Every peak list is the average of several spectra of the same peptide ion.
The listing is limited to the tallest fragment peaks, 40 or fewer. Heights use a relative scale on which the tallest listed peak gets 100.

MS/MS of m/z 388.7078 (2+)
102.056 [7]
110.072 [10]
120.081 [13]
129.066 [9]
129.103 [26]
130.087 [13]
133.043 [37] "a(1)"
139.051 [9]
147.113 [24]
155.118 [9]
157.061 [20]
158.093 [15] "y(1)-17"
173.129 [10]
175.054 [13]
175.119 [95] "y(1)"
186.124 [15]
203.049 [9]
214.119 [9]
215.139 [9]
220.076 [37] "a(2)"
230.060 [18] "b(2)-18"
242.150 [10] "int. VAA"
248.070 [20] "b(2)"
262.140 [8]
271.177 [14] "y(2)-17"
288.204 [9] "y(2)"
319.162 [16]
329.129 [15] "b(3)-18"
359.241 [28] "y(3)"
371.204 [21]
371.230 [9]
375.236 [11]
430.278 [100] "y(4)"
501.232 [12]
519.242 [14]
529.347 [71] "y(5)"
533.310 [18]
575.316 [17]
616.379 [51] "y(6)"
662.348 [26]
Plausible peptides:
1. C(cam)SVAALR	0.99
Molecular formula: C31H57N11O10S; Theoretical neutral mass: 775.4011 Da; Share of listed intensity explained: 59%; Bond coverage: 6 of 6; From protein: Deoxyguanosinetriphosphate triphosphohydrolase (dgt, P15723); Residues: 155-161; Stretches of unproven order: none

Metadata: The sample originates from Escherichia coli. These are HCD spectra.